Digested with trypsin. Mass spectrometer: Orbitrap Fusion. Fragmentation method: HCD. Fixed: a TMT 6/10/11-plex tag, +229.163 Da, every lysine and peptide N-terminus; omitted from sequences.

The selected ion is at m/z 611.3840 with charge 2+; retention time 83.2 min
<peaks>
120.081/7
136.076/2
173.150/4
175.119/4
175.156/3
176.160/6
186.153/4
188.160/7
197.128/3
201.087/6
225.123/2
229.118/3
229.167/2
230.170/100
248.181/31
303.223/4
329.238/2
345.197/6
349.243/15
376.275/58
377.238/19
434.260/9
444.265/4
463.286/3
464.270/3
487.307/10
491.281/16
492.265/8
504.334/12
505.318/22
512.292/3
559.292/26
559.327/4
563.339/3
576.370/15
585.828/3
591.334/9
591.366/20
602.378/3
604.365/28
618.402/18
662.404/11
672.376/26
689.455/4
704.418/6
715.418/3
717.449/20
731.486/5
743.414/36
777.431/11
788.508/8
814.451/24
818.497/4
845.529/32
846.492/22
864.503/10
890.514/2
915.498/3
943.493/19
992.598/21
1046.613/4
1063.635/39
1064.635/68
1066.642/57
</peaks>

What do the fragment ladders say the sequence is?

The 2+ precursor ion, m/z 611.3840, has neutral mass 1220.753 Da.

Stepping through the y ions from the C-terminus, beginning from water plus a proton (19.018):
y1 376.275: +357.257 = K(+229.16)
y2 505.318: +129.043 = E
y3 618.402: +113.084 = L/I
y4 731.486: +113.084 = L/I
y5 788.508: +57.022 = G
y6 845.529: +57.021 = G
Remainder from the last y ion to MH+: 376.23 = F with the terminal +229.16

The b-ion series, read from the N-terminus, with a start of 1.007 (one proton):
b1 377.238: +376.231 = F with the terminal +229.16
b2 434.260: +57.022 = G
b3 491.281: +57.021 = G
b4 604.365: +113.084 = L/I
b5 717.449: +113.084 = L/I
b6 846.492: +129.043 = E
Step from the last b ion to MH+ less water: 357.26 = K(+229.16)

Record: peptide FGGLLEK, matched; mass 1220.753 Da, calculated. The masses do not tell L from I, so that choice is not read from the ladders.

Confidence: 0.99
Labelled peaks:
  120.081 F immonium
  230.170 intact tag
  349.243 a1
  376.275 y1
  377.238 b1
  434.260 b2
  463.286 a3
  487.307 y2-H2O
  491.281 b3
  505.318 y2
  576.370 a4
  602.378 prec-H2O²⁺
  604.365 b4
  618.402 y3
  689.455 a5
  717.449 b5
  731.486 y4
  788.508 y5
  818.497 a6
  845.529 y6
  846.492 b6
Probable second peptide in the scan: VDDLAAELDASQK [z=3] - b2 444.265, y2 504.334, b3 559.292, y3 591.366, y4 662.404, b4 672.376, b5 743.414, y5 777.431, b6 814.451, y6 890.514, b7 943.493